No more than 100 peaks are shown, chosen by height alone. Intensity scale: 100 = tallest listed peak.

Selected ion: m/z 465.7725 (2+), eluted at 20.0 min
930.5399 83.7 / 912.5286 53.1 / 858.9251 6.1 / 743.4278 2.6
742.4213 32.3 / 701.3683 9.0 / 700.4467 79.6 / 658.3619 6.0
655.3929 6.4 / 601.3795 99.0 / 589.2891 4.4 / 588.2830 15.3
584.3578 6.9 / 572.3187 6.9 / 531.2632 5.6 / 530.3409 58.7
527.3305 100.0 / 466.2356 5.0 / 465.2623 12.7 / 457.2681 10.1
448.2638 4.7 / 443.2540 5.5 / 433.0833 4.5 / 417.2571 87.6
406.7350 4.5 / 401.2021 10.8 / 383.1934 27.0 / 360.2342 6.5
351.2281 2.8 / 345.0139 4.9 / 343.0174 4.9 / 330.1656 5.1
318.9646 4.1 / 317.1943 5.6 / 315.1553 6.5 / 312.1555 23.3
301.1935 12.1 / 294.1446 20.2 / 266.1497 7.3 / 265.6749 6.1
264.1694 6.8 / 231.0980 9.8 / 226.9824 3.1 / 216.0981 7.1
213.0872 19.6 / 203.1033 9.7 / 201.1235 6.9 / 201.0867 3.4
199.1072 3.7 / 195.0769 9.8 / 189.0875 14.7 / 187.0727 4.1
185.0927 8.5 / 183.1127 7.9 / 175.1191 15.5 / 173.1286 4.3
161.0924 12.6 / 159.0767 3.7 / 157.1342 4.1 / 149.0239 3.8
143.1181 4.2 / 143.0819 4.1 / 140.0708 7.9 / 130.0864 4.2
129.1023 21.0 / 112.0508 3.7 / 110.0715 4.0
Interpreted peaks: y1 +R at 175.1191, y3 +GK at 360.2342, y4 +G at 417.2571, y5 +I at 530.3409, y5++ at 265.6749, y6 +A at 601.3795, y6++ at 301.1935, y7 +V at 700.4467, b2 +ET at 231.0980, b3 +V at 330.1656, b4 +A at 401.2021, y6-NH3 at 584.3578, b2-H2O at 213.0872, b3-H2O at 312.1555, b4-H2O at 383.1934, a2 at 203.1033, p at 930.5399, int TV-CO at 173.1286, int TV-H2O at 183.1127, int TV at 201.1235
Assignment: ETVAIGGKR
Match confidence: 99%
Share of listed intensity explained: 54%
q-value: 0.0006
Observed mass: 929.530 Da
Order not shown by the fragments: E1-T2, G7-K8

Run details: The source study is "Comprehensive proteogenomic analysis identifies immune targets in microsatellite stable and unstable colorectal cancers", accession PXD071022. Species sampled: Homo sapiens. Recorded for this sample: material: primary tumor tissue (colon); clinical group: colorectal adenocarcinoma; extract: HLA class I peptides (W6/32 immunoprecipitation). Enzyme: none (no digestion step). Data were collected on Orbitrap Ascend.